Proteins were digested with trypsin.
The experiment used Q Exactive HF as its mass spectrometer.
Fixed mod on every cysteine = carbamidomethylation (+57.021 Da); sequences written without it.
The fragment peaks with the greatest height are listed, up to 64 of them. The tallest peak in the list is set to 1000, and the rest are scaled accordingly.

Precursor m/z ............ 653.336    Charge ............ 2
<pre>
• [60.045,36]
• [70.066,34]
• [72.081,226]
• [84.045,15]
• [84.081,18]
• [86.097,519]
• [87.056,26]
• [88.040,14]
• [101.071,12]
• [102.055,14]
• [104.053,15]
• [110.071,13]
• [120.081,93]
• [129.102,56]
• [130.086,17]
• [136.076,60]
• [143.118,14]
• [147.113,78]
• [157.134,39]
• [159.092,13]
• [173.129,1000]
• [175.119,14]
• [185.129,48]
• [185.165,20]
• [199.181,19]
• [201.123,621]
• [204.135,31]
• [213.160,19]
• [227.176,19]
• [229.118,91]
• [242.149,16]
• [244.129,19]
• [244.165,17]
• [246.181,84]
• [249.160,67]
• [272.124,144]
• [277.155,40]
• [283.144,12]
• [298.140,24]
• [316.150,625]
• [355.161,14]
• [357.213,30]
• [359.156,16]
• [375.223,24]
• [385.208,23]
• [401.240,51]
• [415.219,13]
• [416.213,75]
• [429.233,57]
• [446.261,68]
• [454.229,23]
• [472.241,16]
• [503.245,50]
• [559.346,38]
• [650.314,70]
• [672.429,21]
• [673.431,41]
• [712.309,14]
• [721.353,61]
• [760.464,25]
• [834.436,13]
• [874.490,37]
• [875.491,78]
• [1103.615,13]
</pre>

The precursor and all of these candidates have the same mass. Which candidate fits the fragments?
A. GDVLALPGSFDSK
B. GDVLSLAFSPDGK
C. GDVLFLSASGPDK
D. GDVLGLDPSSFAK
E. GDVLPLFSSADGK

It is B, GDVLSLAFSPDGK. The counts of b and y ions that match are 3 for A, 10 for B, 5 for C, 3 for D and 4 for E.

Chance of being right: 0.99
Peak assignments: 60.05 [S immonium]; 70.07 [P immonium]; 72.08 [V immonium]; 84.08 [K-NH3 immonium]; 86.10 [L/I immonium]; 88.04 [D immonium]; 120.08 [F immonium]; 129.10 [y1-H2O+]; 130.09 [y1-NH3+]; 147.11 [y1+]; 204.14 [y2+]; 244.13 [a3+]; 272.12 [b3+]; 357.21 [a4+]; 385.21 [b4+]; 415.22 [internal-DVLS]; 416.21 [y4+]; 454.23 [b5-H2O+]; 472.24 [b5+]; 503.25 [y5+]; 650.31 [y6+]; 721.35 [y7+]; 834.44 [y8+]
Apparently also in the isolation window: SLDLDSIIAEVK/2 at m/z 651.86, with 201.12 [b2+]; 246.18 [y2+]; 316.15 [b3+]; 375.22 [y3+]; 429.23 [b4+]; 446.26 [y4+]; 559.35 [y5+]; 672.43 [y6+]; 874.49 [y8+]